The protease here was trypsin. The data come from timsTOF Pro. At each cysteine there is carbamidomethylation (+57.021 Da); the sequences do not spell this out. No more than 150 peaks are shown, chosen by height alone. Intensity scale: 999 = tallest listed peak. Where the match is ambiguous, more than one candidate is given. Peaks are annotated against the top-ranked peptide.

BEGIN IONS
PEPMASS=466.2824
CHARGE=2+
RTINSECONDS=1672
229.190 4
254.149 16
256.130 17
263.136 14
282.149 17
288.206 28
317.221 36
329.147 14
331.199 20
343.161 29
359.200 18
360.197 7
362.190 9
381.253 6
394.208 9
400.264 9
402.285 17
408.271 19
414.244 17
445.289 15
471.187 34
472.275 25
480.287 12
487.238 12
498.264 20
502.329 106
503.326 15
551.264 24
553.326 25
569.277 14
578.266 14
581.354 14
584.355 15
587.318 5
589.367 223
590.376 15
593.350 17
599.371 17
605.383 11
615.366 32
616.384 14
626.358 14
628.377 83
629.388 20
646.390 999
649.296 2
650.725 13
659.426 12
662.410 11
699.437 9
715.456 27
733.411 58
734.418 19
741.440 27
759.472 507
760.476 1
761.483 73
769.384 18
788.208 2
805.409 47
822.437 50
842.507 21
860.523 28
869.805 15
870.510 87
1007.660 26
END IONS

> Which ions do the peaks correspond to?
288.206: y2 +IR; 502.329: y4 +TI; 589.367: y5 +S; 646.390: y6 +G; 759.472: y7 +L; 860.523: y8 +T; 628.377: y6-18; 842.507: y8-18; 626.358: b7-18; 590.376: y5 iso1; 760.476: y7 iso1

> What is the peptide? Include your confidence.
ATLGSTIIR
Est. probability: 0.99
Alternatives: none close